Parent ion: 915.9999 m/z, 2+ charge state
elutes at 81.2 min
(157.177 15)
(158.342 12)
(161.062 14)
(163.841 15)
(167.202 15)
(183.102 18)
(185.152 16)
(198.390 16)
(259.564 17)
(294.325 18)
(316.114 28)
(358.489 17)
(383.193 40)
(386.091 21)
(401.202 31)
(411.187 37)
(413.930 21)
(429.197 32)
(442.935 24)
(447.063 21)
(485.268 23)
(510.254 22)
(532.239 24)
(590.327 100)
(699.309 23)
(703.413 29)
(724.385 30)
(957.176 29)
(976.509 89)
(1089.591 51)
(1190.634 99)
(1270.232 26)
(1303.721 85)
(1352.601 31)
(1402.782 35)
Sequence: EEGIVLTISADLPFAQK
Match confidence: almost certain, 99%
Alternative assignments: nothing close
PTMs: none; Calculated monoisotopic mass: 1829.9775 Da; Precursor error: +4.2 ppm; Matched intensity: 59%; Backbone bonds with an ion: 8 of 16; Protein's organism: Staphylococcus aureus; Residues whose order the peaks leave open: E1-G3, S9-D11, P13-K17
Fragment annotation: 316.114 is b3 | 401.202 is a4 | 411.187 is b4-H2O | 429.197 is b4 | 510.254 is b5-H2O | 590.327 is y5 | 703.413 is y6 | 724.385 is b7-H2O | 976.509 is y9 | 1089.591 is y10 | 1190.634 is y11 | 1303.721 is y12 | 1402.782 is y13

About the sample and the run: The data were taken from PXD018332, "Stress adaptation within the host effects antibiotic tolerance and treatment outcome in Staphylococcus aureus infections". The sample derives from Staphylococcus aureus. Experimental condition: extract: insoluble protein fraction, trypsin digest. Proteolysis: trypsin. Spectra from Q Exactive.